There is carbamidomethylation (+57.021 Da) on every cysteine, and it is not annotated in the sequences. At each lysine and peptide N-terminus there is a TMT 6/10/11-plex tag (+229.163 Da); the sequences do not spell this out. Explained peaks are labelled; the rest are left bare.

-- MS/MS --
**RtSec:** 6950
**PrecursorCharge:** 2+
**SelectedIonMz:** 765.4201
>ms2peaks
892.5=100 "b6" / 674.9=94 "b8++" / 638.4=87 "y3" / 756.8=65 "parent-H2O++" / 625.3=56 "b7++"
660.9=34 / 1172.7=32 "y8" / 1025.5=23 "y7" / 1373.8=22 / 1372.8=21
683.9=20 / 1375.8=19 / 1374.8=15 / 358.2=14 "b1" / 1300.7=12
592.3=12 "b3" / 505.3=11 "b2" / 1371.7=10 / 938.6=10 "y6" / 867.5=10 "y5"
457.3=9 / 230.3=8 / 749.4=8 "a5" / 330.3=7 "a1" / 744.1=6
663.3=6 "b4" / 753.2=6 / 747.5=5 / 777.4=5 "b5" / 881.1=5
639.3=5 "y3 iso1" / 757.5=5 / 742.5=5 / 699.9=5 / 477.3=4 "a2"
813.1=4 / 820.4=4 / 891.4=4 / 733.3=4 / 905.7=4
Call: QFSANDKVY - 0.99
Mods: only the fixed ones
Formula: C64[13C]8H110N14[15N]2O20
Monoisotopic mass: 1528.8291 Da
Error: -2.3 ppm
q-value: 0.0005
Source protein: Phosphoglucomutase-1 (Pgm1, P38652)
Protein positions: 458-466
Specificity: one end was not made by the enzyme

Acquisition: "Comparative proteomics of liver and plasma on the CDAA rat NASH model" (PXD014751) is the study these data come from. The sample originates from Rattus norvegicus. The sample: strain: Han Wistar (RjHan:WI); time: 12 weeks on diet; diet: CDAA and CSAA animals mixed in one TMT plex. Cleavage enzyme: trypsin. Acquisition: CID on Orbitrap Fusion Lumos. Fragment masses are of low resolution, good to about 0.5 m/z.